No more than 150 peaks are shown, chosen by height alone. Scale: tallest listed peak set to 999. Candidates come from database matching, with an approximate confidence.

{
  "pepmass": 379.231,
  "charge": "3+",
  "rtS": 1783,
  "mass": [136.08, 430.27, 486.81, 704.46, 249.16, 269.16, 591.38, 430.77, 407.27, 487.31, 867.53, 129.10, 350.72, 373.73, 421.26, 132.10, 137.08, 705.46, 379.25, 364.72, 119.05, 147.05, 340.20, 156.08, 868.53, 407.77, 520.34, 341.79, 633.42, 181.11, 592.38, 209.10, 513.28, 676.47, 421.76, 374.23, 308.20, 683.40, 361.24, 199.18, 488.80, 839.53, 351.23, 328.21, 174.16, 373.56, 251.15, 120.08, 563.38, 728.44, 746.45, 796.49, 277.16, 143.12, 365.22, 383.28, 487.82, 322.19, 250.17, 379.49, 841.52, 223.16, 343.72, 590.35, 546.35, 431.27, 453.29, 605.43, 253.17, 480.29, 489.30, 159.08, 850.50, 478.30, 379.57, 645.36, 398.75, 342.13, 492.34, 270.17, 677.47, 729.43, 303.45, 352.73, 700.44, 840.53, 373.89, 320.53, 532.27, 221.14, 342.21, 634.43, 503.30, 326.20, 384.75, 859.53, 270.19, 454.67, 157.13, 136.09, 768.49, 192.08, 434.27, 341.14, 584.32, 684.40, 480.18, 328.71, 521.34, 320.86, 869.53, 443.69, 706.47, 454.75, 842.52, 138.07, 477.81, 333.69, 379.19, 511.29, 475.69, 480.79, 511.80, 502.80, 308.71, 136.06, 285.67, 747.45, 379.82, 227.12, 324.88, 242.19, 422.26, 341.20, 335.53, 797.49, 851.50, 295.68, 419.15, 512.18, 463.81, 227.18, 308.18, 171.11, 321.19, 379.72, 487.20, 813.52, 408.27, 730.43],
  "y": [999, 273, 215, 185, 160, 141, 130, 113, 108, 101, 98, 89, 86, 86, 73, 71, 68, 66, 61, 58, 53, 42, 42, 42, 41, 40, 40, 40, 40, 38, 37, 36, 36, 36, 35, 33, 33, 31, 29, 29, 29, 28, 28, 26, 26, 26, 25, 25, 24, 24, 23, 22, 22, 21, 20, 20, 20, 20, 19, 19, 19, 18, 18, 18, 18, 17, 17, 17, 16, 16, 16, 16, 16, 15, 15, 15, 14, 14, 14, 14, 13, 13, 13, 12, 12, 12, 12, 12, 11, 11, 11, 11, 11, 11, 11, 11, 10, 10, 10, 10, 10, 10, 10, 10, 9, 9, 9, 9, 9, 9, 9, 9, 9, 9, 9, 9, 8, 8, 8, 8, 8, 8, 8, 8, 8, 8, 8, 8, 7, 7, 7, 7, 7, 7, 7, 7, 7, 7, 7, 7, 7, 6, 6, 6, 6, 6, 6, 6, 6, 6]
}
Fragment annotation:
| m/z | ion |
|---|---|
| 132.10 | y1 |
| 269.16 | y2 |
| 340.20 | y3 |
| 453.29 | y4 |
| 590.35 | y5 |
| 295.68 | y5++ |
| 746.45 | y6 |
| 373.73 | y6++ |
| 859.53 | y7 |
| 430.27 | y7++ |
| 486.81 | y8++ |
| 324.88 | y8+++ |
| 277.16 | b2 |
| 546.35 | b4 |
| 683.40 | b5 |
| 342.21 | b5++ |
| 796.49 | b6 |
| 398.75 | b6++ |
| 867.53 | b7 |
| 434.27 | b7++ |
| 502.80 | b8++ |
| 251.15 | y2-H2O |
| 322.19 | y3-H2O |
| 478.30 | y8-NH3++ |
| 333.69 | b5-NH3++ |
| 850.50 | b7-NH3 |
| 249.16 | a2 |
| 768.49 | a6 |
| 839.53 | a7 |
| 373.56 | p-NH3+++ |
| 181.11 | internal-AH-CO |
| 199.18 | internal-LI-CO |
| 209.10 | internal-AH |
| 227.18 | internal-LI |
| 270.19 | internal-IR |
| 383.28 | internal-LIR |
| 520.34 | internal-LIRH |
| 136.08 | immonium Y |
| 137.08 | immonium Y M+1 |
| 250.17 | a2 M+1 |
| 270.17 | y2 M+1 |
| 341.20 | y3 M+1 |
| 373.89 | p-NH3+++ M+1 |
| 374.23 | y6++ M+1 |
| 430.77 | y7++ M+1 |
| 431.27 | y7++ M+2 |
| 487.31 | y8++ M+1 |
| 487.82 | y8++ M+2 |
| 521.34 | internal-LIRH M+1 |
| 684.40 | b5 M+1 |
| 747.45 | y6 M+1 |
| 797.49 | b6 M+1 |
| 840.53 | a7 M+1 |
| 851.50 | b7-NH3 M+1 |
| 868.53 | b7 M+1 |
| 869.53 | b7 M+2 |
Leading candidate: YLIRHLAHI 0.99
Modified residues: none
Theoretical neutral mass: 1134.6662 Da
Matched intensity: 59%
Cleavages seen: 8 of 8
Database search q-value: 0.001
Protein match: Rho GTPase-activating protein 31 (ARHGAP31, Q2M1Z3)
Precursor neutral mass: 1134.671 Da
Order taken from the database: none

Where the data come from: The analysed material came from Homo sapiens. Measurement was carried out with no protease digestion. Spectra from Q Exactive, fragmentation method HCD.